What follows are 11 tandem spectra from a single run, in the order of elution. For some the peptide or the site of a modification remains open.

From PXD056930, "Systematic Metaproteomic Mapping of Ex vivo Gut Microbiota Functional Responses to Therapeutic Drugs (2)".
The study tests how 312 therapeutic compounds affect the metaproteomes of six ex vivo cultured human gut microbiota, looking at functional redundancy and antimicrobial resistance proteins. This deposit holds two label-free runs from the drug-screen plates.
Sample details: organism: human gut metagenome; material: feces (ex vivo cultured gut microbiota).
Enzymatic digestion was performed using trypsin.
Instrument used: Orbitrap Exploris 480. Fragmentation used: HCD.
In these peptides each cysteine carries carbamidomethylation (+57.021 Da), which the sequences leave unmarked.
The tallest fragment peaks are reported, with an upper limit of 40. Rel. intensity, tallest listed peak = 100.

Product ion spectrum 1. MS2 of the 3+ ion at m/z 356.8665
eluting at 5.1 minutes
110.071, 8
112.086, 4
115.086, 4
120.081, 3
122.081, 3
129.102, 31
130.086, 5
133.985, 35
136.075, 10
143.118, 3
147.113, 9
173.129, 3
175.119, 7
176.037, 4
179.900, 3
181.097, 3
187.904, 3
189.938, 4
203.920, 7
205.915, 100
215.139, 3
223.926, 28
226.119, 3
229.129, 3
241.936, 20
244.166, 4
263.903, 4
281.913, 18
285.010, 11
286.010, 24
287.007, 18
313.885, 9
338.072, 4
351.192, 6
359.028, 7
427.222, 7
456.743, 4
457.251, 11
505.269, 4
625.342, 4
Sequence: RMRPAPQGR, probability 90%
Formula: C43H77N19O11S
Stretches of unproven order: M2-R3, P4-A5, P6-G8
Labelled peaks:
112.086	imm(R-NH3)
175.119	y1
229.129	y4^2+
351.192	precursor-NH3^3+
427.222	b3-NH3
456.743	y8^2+
457.251	y4
625.342	y6

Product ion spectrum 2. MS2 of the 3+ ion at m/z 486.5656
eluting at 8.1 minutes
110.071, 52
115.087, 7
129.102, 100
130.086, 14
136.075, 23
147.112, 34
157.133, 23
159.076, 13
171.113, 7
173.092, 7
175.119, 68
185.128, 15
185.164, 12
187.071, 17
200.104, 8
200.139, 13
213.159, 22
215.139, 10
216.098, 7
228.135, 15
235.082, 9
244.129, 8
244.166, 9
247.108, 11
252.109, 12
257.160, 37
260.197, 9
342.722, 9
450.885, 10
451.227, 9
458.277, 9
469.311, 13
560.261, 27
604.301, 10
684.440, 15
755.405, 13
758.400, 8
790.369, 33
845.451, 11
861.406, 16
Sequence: NHALNPNHPCQR, probability 90%
Formula: C59H92N24O18S
Stretches of unproven order: N1-H2, A3-H8, P9-Q11
Labelled peaks:
110.071	imm(H)
175.119	y1
235.082	b2-NH3
252.109	b2
560.261	y4

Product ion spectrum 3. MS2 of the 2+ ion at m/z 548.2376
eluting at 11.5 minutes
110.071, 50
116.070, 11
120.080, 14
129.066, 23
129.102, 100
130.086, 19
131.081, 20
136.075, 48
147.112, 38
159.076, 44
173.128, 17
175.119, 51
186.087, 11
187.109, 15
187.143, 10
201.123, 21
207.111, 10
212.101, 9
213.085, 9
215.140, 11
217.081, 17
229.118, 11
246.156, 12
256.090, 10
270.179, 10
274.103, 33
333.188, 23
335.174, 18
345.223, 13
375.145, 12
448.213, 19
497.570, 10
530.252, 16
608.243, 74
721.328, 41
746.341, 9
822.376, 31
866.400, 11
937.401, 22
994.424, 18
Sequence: TGDTLCDASR, probability 99%
Formula: C41H70N14O19S
Stretches of unproven order: A8-S9
Labelled peaks:
131.081	a2
159.076	b2
175.119	y1
187.143	TL-CO internal
215.140	TL internal
217.081	DT internal
256.090	b3-H2O
274.103	b3
333.188	y3
448.213	y4
608.243	y5
721.328	y6
822.376	y7
937.401	y8
994.424	y9

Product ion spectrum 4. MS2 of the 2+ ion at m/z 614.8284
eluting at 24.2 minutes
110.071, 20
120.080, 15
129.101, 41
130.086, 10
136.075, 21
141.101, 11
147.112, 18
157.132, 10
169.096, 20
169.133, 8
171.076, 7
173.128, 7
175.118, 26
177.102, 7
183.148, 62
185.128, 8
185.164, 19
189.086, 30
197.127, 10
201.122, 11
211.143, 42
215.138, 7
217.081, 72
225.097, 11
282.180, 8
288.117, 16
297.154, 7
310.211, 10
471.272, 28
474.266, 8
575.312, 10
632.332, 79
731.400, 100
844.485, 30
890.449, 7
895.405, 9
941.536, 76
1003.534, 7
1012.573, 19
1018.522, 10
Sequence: SEAPIVGTGIER, probability 99%
Formula: C52H89N15O19
Stretches of unproven order: S1-E2, G9-E11
Labelled peaks:
141.101	AP-CO internal
169.096	AP internal
175.118	y1
183.148	PI-CO internal
189.086	a2
211.143	PI internal
217.081	b2
282.180	API internal
288.117	b3
310.211	PIV internal
471.272	y9^2+
474.266	y4
575.312	y5
632.332	y6
731.400	y7
844.485	y8
941.536	y9
1012.573	y10

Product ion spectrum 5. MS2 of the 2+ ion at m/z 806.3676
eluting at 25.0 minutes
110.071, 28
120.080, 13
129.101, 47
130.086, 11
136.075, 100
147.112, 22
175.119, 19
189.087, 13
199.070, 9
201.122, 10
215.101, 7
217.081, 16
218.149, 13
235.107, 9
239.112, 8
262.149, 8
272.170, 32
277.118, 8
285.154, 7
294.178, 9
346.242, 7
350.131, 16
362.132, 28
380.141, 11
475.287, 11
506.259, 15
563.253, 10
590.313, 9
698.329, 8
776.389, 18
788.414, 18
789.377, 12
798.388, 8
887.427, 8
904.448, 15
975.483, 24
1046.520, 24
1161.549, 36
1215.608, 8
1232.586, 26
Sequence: DTYADAAQWDEKAK, probability 99%
Formula: C70H102N18O26
Stretches of unproven order: D1-T2
Labelled peaks:
129.101	y1-H2O
130.086	y1-NH3
136.075	imm(Y)
147.112	y1
189.087	a2
199.070	b2-H2O
201.122	y2-NH3
217.081	b2
218.149	y2
235.107	YA internal
346.242	y3
350.131	YAD internal
362.132	b3-H2O
380.141	b3
475.287	y4
590.313	y5
698.329	y12^2+
776.389	y6
887.427	y7-NH3
904.448	y7
975.483	y8
1046.520	y9
1161.549	y10
1232.586	y11

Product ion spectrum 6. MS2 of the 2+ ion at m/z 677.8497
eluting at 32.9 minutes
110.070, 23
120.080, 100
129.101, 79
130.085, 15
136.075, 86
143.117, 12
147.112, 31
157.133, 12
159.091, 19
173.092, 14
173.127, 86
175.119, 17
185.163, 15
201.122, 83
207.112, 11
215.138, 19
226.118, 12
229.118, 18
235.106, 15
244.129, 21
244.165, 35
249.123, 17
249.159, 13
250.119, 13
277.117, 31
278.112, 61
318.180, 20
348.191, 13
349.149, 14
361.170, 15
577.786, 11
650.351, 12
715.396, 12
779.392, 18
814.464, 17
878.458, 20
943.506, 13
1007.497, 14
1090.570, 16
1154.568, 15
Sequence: SLFEVEIDKM(+15.99)K, probability 99%
Formula: C60H99N13O20S
Stretches of unproven order: S1-L2, I7-M10
Labelled peaks:
120.080	imm(F)
129.101	y1-H2O
130.085	y1-NH3
147.112	y1
173.127	a2
201.122	b2
229.118	EV internal
244.129	DK internal
277.117	y2-NH3
348.191	b3
577.786	y9^2+
650.351	y5
715.396	y6-CH4SO
779.392	y6
814.464	y7-CH4SO
878.458	y7
943.506	y8-CH4SO
1007.497	y8
1090.570	y9-CH4SO
1154.568	y9

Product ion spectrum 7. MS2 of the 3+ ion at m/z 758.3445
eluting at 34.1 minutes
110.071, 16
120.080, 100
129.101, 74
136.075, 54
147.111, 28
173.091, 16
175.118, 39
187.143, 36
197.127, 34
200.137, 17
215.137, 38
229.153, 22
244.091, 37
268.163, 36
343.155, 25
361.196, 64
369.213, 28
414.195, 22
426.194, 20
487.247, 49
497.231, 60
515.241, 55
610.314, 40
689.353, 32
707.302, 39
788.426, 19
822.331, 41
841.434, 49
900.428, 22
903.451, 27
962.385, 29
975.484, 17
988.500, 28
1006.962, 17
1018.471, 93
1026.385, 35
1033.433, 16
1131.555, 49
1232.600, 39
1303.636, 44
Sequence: KAELGVDGAFTSAGM(+15.99)DGSSDWR, probability 90%
Formula: C95H145N27O36S
Stretches of unproven order: K1-A2, E3-A9, T11-A13, G14-M15, G17-D20
Labelled peaks:
120.080	imm(F)
175.118	y1
200.137	b2
244.091	DGA internal
361.196	y2
707.302	y6
822.331	y7
841.434	b9
962.385	y9-CH4SO
988.500	b10
1026.385	y9

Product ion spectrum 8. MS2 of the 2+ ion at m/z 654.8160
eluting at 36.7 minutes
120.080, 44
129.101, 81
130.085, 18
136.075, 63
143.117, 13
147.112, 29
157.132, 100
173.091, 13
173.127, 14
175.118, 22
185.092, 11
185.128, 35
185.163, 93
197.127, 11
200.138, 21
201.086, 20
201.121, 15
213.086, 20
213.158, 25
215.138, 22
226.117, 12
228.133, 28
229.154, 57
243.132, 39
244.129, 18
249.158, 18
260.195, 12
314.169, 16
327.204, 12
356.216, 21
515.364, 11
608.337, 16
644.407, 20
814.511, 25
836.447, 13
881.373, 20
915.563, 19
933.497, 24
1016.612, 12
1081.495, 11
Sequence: AGVSICSLENMK, probability 90%
Formula: C53H93N15O19S2
Stretches of unproven order: A1-V3, S4-I5, C6-M11
Labelled peaks:
129.101	y1-H2O
130.085	y1-NH3
147.112	y1
200.138	a3
228.133	b3
881.373	y7
1081.495	y9

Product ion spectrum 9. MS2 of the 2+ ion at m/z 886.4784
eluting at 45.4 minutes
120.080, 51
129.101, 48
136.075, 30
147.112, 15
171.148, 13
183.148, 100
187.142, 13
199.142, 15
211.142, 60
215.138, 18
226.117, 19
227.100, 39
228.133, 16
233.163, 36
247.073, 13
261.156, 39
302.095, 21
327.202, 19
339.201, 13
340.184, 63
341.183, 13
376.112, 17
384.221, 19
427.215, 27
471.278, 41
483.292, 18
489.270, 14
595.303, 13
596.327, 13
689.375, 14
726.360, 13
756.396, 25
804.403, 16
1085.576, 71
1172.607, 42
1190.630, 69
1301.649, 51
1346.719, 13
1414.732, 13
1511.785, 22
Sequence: IFPIESPAIDSIEVNK, probability 99%
Formula: C81H130N18O26
Stretches of unproven order: I1-F2, P7-I9, S11-V14
Labelled peaks:
120.080	imm(F)
129.101	y1-H2O
147.112	y1
233.163	a2
261.156	b2
340.184	PIE internal
427.215	PIES internal
595.303	PIESPA internal
689.375	y6
756.396	y14^2+
804.403	y7
1085.576	y10
1172.607	y11
1301.649	y12
1414.732	y13
1511.785	b14

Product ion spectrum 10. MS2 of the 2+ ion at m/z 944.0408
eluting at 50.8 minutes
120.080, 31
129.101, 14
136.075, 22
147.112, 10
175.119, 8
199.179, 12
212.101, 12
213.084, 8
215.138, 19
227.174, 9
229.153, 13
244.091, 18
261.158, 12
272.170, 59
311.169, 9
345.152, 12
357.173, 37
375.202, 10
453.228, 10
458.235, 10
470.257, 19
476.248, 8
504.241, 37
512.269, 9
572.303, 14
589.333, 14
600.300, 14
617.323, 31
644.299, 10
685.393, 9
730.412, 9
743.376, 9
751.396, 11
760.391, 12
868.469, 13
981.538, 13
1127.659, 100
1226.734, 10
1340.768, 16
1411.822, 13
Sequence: FGGTLANVPATELGSIVIK, probability 90%
Formula: C86H143N21O26
Stretches of unproven order: F1-L5, P9-I18
Labelled peaks:
120.080	imm(F)
129.101	y1-H2O
147.112	y1
311.169	NVP internal
345.152	b4-H2O
458.235	b5-H2O
476.248	b5
512.269	PATEL internal
644.299	b7-NH3
760.391	b8
1127.659	y11
1226.734	y12
1340.768	y13

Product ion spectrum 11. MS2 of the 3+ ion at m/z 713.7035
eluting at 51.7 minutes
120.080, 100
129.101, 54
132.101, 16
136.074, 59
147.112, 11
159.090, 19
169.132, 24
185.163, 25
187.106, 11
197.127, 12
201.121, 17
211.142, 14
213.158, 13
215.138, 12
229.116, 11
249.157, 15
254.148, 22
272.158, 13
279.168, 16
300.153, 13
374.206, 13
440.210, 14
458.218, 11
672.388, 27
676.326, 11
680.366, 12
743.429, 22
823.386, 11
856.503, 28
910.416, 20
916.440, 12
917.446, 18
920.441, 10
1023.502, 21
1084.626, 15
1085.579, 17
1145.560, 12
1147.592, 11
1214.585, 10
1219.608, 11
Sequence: KVTEPYLVDALSFTEAEAR, probability 60%
Labelled peaks:
120.080	imm(F)
136.074	imm(Y)
211.142	b2-NH3
254.148	ALS-H2O internal
272.158	ALS internal
300.153	DAL internal
374.206	PYL internal
676.326	y6
823.386	y7
910.416	y8
1023.502	y9